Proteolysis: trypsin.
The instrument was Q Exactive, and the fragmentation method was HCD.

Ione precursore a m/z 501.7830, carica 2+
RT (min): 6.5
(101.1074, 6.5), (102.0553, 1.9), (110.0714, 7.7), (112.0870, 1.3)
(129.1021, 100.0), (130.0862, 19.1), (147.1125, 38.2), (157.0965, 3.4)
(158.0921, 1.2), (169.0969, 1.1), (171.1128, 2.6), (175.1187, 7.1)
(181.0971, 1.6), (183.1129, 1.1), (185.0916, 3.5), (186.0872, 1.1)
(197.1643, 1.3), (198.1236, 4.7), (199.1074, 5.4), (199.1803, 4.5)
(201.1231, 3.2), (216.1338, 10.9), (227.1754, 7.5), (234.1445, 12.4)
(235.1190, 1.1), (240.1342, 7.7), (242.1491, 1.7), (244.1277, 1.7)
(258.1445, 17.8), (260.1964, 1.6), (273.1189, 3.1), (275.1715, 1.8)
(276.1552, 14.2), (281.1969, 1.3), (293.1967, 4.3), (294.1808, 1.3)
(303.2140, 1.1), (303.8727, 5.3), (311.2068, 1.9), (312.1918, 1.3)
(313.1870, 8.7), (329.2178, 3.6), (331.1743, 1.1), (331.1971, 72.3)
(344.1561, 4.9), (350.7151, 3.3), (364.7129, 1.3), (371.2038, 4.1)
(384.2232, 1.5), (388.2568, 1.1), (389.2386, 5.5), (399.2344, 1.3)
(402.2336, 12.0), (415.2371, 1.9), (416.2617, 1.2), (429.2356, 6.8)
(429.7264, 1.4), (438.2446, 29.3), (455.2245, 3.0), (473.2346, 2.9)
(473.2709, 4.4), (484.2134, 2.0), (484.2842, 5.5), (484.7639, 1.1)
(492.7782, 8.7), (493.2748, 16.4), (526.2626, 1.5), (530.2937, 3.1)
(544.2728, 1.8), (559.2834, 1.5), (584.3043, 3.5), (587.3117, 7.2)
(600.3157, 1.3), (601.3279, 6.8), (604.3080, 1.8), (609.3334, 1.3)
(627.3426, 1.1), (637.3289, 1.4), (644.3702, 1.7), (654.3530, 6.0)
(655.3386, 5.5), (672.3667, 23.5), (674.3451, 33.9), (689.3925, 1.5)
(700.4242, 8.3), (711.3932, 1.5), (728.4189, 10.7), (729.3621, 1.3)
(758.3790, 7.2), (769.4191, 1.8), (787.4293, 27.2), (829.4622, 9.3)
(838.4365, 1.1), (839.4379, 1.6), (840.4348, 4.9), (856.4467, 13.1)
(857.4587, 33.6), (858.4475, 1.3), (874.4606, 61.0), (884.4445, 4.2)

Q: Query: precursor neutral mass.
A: By the relation M = (m/z − 1.00728) × 2, M is 1001.551 Da.

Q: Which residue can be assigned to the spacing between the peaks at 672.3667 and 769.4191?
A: The match is proline (P): gap 97.0524, residue mass 97.0528.

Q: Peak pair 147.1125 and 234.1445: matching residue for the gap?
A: The residue matching the gap of 87.0320 is serine (S), residue mass 87.0320.

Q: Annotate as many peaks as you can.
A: y1-H2O at 129.1021 | y3 at 331.1971 | y9 at 874.4606 | y1 at 147.1125 | y7 at 674.3451 | y8 at 787.4293 | b7 at 672.3667 | y1-NH3 at 130.0862 | b9 at 856.4467 | y2 at 234.1445 | y4 at 402.2336 | b2 at 216.1338 | precursor-H2O²⁺ at 492.7782 | y3-H2O at 313.1870 | internal-AAP at 240.1342 | y6 at 587.3117 | b6 at 601.3279 | a1 at 101.1074 | b7-H2O at 654.3530 | b7-NH3 at 655.3386 | b2-NH3 at 199.1074 | internal-SNAA at 344.1561 | b2-H2O at 198.1236 | y5 at 473.2709 | b3 at 329.2178 | internal-PS at 185.0916 | b6-NH3 at 584.3043 | internal-PS-CO at 157.0965 | internal-SI at 201.1231 | b5 at 530.2937 | internal-SNA at 273.1189 | b3-H2O at 311.2068 | b8 at 769.4191 | a7 at 644.3702 | y4-H2O at 384.2232 | b3-NH3 at 312.1918 | internal-NA-CO at 158.0921 | internal-NA at 186.0872 | b9-H2O at 838.4365 | internal-SI-H2O at 183.1129 | internal-AP at 169.0969

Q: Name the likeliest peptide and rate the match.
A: KSISNAAPSK (prob. 99%)

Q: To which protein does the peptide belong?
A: Caveolae-associated protein 4 (CAVIN4, Q5BKX8), residues 257 to 266.

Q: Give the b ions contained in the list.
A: b2, b3, b5, b6, b7, b8 and b9.

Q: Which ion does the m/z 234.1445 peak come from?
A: What appears at m/z 234.1445 is y2, namely the last 2 residues (SK), charge 1+.

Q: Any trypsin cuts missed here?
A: 1 left uncut: after K1.